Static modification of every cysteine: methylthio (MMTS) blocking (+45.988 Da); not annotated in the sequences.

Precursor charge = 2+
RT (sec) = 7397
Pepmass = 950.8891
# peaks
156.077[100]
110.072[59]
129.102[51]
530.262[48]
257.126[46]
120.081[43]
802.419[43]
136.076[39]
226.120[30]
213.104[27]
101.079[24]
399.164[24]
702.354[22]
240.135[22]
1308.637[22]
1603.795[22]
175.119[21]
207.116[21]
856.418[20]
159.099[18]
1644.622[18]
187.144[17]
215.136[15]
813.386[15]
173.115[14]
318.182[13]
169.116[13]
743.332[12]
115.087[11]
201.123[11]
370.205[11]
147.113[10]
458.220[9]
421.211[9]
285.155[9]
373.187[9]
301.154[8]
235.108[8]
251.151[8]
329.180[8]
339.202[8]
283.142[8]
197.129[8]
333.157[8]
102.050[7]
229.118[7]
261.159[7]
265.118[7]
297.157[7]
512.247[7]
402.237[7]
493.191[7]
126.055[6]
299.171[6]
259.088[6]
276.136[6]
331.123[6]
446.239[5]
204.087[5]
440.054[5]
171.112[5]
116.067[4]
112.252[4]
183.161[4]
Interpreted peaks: 156.077 is y1 +H, 257.126 is y2 +T, 370.205 is y3 +L, 702.354 is y6 +GFQ, 329.180 is b3 +KEA, 458.220 is b4 +E, 1644.622 is b14, 813.386 is y7-NH3, 240.135 is b2-H2O, 299.171 is internal LQG, 333.157 is internal QGF, 446.239 is internal LQGF, 110.072 is Imm-H, 120.081 is Imm-F
Candidate: KEAESCDCLQGFQLTH
Confidence: very likely, 90%
Modified residues: only the fixed ones
Chemical formula: C77H121N21O27S4
Mass error: +0.7 ppm
Matched intensity: 35%
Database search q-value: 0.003
Precursor neutral mass: 1899.764 Da
Specificity: one end was not made by the enzyme
Stretches of unproven order: K1-A3, S5-Q10, G11-Q13

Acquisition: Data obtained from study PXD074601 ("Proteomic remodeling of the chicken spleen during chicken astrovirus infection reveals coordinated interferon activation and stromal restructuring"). The sample material stems from Gallus gallus. Conditions of this sample: strain: specific-pathogen-free White Leghorn; material: spleen; time: 4 days post-infection. Peptides were generated by digestion with trypsin. These spectra were measured on Q Exactive.